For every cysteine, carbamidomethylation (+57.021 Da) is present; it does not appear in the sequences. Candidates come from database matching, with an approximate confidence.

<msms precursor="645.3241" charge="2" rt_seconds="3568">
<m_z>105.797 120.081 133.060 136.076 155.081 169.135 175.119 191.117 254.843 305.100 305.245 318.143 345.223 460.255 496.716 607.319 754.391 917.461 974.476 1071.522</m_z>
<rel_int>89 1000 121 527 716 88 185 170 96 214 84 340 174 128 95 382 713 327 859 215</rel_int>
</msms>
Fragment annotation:
ion	m/z
imm F	120.08
y8	974.48
int. PG	155.08
y6	754.39
imm Y	136.08
y5	607.32
int. PGY	318.14
y7	917.46
y9	1071.52
y1	175.12
y3	345.22
a2	191.12
y4	460.26
Possible sequences: {"FAPGYFFDAVR": "high"}
Modified residues: none
Molecular formula: C64H84N14O15
Theoretical neutral mass: 1288.6241 Da
Precursor error: +7.4 ppm
Taxon: Sordaria macrospora
Observed mass: 1288.634 Da
Residues the ladder does not order: F1-A2, A9-V10

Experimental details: Origin (species): Sordaria macrospora. The sample: genotype: wild type; medium: SWG medium. Digested with trypsin. How were the spectra acquired? On Q Exactive HF, using HCD.